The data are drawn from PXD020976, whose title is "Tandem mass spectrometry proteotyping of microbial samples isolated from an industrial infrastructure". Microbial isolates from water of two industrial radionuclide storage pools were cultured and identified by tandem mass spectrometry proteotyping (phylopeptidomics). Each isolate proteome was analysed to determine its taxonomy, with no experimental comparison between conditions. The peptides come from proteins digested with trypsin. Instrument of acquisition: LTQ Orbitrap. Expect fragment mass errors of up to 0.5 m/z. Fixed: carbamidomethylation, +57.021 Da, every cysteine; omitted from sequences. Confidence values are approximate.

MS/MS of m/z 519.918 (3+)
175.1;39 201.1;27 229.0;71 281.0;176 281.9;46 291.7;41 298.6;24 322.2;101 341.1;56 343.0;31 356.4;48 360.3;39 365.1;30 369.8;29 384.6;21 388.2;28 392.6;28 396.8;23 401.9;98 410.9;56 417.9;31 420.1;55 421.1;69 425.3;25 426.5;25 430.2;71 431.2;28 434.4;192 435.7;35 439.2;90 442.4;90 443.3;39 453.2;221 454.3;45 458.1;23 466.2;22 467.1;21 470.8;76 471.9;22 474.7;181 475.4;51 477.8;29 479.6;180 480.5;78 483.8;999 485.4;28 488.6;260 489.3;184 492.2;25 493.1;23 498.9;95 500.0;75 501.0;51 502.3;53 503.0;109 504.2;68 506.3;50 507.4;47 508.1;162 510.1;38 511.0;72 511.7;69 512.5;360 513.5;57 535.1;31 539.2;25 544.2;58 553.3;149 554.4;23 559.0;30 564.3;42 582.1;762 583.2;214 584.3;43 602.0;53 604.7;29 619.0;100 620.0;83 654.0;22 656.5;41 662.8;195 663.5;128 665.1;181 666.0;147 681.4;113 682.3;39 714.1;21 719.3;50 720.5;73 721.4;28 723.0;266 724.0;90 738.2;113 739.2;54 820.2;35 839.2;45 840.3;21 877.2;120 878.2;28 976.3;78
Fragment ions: {"y1": 175.1, "b2": 229.0, "y2": 322.2, "b8++": 439.2, "y3": 453.2, "y3 M+1": 454.3, "b9++": 488.6, "b10++": 553.3, "y4": 582.1, "y4 M+1": 583.2, "b11++": 619.0, "y11++": 665.1, "y5": 681.4, "y5 M+1": 682.3, "b6": 719.3, "y12++": 723.0, "y6": 738.2, "y6 M+1": 739.2, "b8": 877.2, "b8 M+1": 878.2}
Proposed peptide: IDKTTCTGVEMFR
Confidence: 99%
Modified residues: only the fixed ones
Theoretical neutral mass: 1556.7327 Da
Intensity explained: 33%
Bonds covered: 9 of 12
Protein: Elongation factor Tu (tuf, A0A2N4TKI1)
Position in protein: 259-271
Observed mass: 1556.732 Da
Residues whose order the peaks leave open: K3-C6